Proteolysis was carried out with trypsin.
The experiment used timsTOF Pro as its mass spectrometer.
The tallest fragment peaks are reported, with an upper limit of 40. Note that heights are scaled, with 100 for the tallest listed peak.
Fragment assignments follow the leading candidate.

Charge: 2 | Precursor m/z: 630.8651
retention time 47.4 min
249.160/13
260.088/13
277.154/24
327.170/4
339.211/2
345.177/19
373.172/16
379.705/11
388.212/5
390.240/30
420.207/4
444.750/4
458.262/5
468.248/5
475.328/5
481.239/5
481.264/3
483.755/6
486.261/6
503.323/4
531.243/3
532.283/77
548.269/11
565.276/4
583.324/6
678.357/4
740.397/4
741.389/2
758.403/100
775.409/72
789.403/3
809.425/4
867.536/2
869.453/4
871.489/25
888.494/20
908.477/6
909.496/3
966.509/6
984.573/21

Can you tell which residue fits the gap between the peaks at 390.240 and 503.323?
Delta = 113.083; match: leucine or isoleucine (L/I) (residue mass 113.084).

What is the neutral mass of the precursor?
Multiplying (m/z − 1.00728) by 2 gives a neutral mass of 1259.716 Da.

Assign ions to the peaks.
420.207 y(4)
548.269 y(5)
758.403 y(7)
379.705 y(7)^2
871.489 y(8)
984.573 y(9)
277.154 b(2)
390.240 b(3)
503.323 b(4)
531.243 y(5)-NH3
740.397 y(7)-H2O
741.389 y(7)-NH3
249.160 a(2)
475.328 a(4)
468.248 int(PIQE)

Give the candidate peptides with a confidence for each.
#1 YLLLPIQEGSK (firm, 99%)